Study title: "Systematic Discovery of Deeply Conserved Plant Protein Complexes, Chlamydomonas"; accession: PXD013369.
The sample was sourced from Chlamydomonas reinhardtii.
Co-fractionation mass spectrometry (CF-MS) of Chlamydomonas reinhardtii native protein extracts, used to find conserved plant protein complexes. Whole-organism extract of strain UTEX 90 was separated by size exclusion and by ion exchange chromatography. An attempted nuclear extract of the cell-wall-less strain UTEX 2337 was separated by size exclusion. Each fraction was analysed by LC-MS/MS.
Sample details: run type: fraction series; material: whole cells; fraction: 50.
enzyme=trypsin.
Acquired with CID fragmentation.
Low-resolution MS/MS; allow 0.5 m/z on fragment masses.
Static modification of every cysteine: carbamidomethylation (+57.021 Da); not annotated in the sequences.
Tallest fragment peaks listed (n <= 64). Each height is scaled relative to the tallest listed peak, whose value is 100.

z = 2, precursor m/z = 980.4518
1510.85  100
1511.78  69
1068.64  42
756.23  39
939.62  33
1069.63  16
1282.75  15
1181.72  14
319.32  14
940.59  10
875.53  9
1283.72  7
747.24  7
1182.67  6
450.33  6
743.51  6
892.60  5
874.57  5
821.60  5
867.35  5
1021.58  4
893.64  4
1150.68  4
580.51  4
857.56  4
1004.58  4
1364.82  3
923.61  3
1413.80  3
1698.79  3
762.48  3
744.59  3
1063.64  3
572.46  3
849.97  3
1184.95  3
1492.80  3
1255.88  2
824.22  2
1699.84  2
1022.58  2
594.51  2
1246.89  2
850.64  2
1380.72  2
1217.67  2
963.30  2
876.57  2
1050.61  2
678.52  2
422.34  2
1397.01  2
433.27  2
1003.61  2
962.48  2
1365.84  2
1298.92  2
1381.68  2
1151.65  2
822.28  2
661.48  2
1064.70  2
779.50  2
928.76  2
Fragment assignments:
- y(4), 580.51
- y(5) +Y, 743.51
- y(7) +PV, 939.62
- y(8) +E, 1068.64
- y(9) +I, 1181.72
- y(10) +T, 1282.75
- y(11) +M, 1413.80
- y(12) +P, 1510.85
- y(12)++, 756.23
- y(13)++ +M, 821.60
- y(14) +G, 1698.79
- y(14)++, 849.97
- y(15)++ +F, 923.61
- b(3) +NFG, 319.32
- b(4) +M, 450.33
- b(6) +PM, 678.52
- b(7) +T, 779.50
- b(8) +I, 892.60
- b(9) +E, 1021.58
- b(11) +PV, 1217.67
- b(12) +Y, 1380.72
- y(8)-H2O, 1050.61
- y(12)-H2O, 1492.80
- b(6)-NH3, 661.48
- b(7)-NH3, 762.48
- b(8)-H2O, 874.57
- b(8)-NH3, 875.53
- b(9)-H2O, 1003.61
- b(9)-NH3, 1004.58
- a(4), 422.34
- y(5) M+1, 744.59
- b(8)-NH3 M+1, 876.57
- y(7) M+1, 940.59
- b(9) M+1, 1022.58
- y(8) M+1, 1069.63
- y(9) M+1, 1182.67
- y(10) M+1, 1283.72
- b(12) M+1, 1381.68
- y(12) M+1, 1511.78
- y(14) M+1, 1699.84
Hits: {"NFGMPMTIEPVYFEER": 0.99}
Modified residues: none | Elemental formula: C89H130N20O26S2 | Theoretical neutral mass: 1958.8907 Da | Error: -0.8 ppm | Cleavages seen: 11 of 15 | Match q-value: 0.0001 | Organism: Chlamydomonas reinhardtii